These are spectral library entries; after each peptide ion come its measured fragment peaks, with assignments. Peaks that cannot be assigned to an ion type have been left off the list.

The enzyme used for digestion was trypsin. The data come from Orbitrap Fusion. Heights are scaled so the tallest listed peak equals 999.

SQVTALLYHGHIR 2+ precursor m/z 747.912
136.075 (206) = immonium Y
157.133 (130) = internal-AL-CO
175.119 (278) = y1
185.129 (78) = internal-AL
201.123 (81) = internal-VT
216.098 (999) = b2
315.168 (265) = b3
398.204 (112) = b4-H2O
416.215 (156) = b4
425.261 (70) = y3
469.242 (246) = b5-H2O
482.286 (370) = y4
487.253 (180) = b5
504.789 (79) = y8 2+
540.313 (120) = y9 2+
582.327 (136) = b6-H2O
590.835 (301) = y10 2+
600.339 (126) = b6
619.346 (585) = y5
640.370 (421) = y11 2+
695.389 (142) = y12-H2O 2+
713.427 (136) = b7
738.922 (104) = precursor-H2O 2+
739.407 (198) = precursor-NH3 2+
782.411 (876) = y6
895.497 (802) = y7
1008.581 (652) = y8
1013.553 (155) = b9
1079.619 (509) = y9
1180.667 (734) = y10
1279.745 (165) = y11
Match confidence: very strong